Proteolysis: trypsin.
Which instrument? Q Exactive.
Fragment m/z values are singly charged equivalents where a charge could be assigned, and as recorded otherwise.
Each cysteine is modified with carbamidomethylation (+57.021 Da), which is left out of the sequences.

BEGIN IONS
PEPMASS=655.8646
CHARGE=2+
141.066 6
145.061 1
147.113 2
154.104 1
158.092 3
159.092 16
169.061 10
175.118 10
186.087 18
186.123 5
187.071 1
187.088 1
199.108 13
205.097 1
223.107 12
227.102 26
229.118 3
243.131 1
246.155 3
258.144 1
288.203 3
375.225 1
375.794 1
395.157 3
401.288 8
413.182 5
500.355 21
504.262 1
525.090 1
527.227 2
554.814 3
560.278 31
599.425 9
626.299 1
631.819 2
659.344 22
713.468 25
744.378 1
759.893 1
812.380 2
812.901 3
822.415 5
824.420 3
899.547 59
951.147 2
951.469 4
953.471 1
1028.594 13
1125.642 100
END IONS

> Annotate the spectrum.
a2 at 158.092 | Imm-W at 159.092 | b2-NH3 at 169.061 | y1 at 175.118 | b2 at 186.087 | b2 isotope at 187.088 | int. PE-CO at 199.108 | int. PE at 227.102 | y2 at 288.203 | b4-NH3 at 395.157 | y3 at 401.288 | int. PEW at 413.182 | y4 at 500.355 | int. NPEW at 527.227 | y9-NH3 2+ at 554.814 | y5 at 599.425 | y6 at 713.468 | y7 at 899.547 | y8 at 1028.594 | y9 at 1125.642

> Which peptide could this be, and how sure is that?
1. ANPEWNVVLLR	firm, 99%

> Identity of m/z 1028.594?
The identity of the m/z 1028.594 peak is y8: the last 8 residues (EWNVVLLR), charge 1+.

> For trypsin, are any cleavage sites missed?
No missed sites.

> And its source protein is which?
UDP-glucose 4-epimerase (gale-1, Q564Q1), residues 175 to 185.